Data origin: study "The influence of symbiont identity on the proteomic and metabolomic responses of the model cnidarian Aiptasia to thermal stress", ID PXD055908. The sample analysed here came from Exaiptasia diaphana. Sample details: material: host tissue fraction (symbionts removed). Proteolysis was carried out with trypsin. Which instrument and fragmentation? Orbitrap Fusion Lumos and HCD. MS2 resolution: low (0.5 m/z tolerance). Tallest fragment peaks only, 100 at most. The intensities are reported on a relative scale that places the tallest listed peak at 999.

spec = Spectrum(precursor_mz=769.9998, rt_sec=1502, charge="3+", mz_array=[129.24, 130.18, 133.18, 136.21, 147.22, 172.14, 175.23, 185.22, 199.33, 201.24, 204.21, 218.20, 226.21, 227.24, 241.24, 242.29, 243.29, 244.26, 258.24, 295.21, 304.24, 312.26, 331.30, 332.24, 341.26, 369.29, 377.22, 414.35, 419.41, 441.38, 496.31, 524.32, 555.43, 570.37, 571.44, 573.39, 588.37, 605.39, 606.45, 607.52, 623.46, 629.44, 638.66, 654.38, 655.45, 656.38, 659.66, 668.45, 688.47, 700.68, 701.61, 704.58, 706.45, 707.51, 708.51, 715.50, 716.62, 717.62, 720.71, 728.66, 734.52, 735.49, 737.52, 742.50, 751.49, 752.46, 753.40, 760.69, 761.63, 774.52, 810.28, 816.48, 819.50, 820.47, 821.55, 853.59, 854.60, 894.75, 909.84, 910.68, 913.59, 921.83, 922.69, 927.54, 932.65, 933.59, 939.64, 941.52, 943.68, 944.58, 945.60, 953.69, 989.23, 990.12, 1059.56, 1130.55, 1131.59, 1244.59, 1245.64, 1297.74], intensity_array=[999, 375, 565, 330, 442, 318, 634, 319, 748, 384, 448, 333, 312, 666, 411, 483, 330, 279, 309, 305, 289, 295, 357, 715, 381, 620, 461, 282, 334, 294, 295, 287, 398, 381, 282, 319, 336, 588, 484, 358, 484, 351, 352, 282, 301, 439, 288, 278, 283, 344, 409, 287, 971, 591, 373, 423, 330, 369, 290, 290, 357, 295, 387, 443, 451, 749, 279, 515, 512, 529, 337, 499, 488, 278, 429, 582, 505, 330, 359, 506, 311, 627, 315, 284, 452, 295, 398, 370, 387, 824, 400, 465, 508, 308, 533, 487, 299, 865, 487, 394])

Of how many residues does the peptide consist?
21 amino acid residues.

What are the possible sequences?
GNC[Carbamidomethyl]ASLSAM[Oxidation]GVNADQTC[Carbamidomethyl]SVH[Carbamidomethyl]R (fairly confident)

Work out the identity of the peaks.
172.14 b2
175.23 y1
304.24 a3
332.24 b3
369.29 y2
555.43 y4
715.50 y5
774.52 y13++
810.28 y14++
816.48 y6
853.59 y15++
927.54 y7-NH3
944.58 y7
945.60 y7 isotope
953.69 y17++
989.23 y18++
1059.56 y8
1130.55 y9
1131.59 y9 isotope
1244.59 y10
1245.64 y10 isotope

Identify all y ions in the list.
y1, y2, y4, y5, y6, y7, y8, y9, y10, y13, y14, y15, y17 and y18.

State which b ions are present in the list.
b2 and b3.